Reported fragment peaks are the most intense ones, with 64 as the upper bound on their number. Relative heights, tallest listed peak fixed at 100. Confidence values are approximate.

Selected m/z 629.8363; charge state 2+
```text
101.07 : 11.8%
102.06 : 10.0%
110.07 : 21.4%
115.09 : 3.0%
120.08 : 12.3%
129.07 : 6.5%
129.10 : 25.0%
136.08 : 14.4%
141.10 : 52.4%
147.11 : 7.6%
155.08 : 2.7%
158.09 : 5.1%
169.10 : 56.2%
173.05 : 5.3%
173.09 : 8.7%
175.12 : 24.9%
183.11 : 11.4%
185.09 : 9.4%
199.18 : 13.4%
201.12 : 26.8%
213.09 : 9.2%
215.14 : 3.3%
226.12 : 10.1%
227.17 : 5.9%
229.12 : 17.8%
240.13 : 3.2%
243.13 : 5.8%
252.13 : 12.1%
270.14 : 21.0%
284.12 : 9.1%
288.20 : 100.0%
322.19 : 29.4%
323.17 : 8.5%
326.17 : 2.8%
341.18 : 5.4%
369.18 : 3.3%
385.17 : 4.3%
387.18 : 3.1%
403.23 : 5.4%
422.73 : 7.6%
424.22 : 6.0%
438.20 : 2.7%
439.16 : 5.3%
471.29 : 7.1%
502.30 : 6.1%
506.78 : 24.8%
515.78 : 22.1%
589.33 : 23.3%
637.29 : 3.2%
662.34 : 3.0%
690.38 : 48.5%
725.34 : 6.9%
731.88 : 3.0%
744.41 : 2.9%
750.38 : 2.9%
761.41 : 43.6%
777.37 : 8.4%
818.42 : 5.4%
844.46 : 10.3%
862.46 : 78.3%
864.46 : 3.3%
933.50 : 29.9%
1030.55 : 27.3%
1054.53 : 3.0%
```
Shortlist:
1. IDPATATSVDLR: 99%
Elemental formula: C53H91N15O20 | Precursor mass error: +1.2 ppm | Matched intensity: 71% | Protein: T-complex protein 1 subunit delta (CCT4, P50991) | Protein positions: 195-206 | Taxon: Homo sapiens | Observed mass: 1257.658 Da | Order taken from the database: I1-D2
Fragment matches:
141.10  internal PA-CO
155.08  internal AT-H2O
158.09  y1-NH3
169.10  internal PA
173.09  internal AT
175.12  y1
185.09  internal DP-CO
201.12  a2
213.09  internal DP
229.12  b2
252.13  internal PAT-H2O
270.14  internal PAT
284.12  internal DPA
288.20  y2
326.17  b3
341.18  internal PATA
385.17  internal DPAT
403.23  y3
422.73  y8-H2O^2+
502.30  y4
506.78  y10-H2O^2+
515.78  y10^2+
589.33  y5
690.38  y6
761.41  y7
844.46  y8-H2O
862.46  y8
933.50  y9
1030.55  y10

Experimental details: Sample origin: Homo sapiens. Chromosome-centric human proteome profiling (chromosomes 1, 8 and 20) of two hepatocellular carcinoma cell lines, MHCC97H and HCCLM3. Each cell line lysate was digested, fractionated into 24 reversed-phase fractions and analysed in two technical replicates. Sample details: run type: fraction series; strain: HCCLM3; material: cells; health: hepatocellular carcinoma; method: Q Exactive, data-dependent LC-MS/MS. The method of fragmentation was HCD.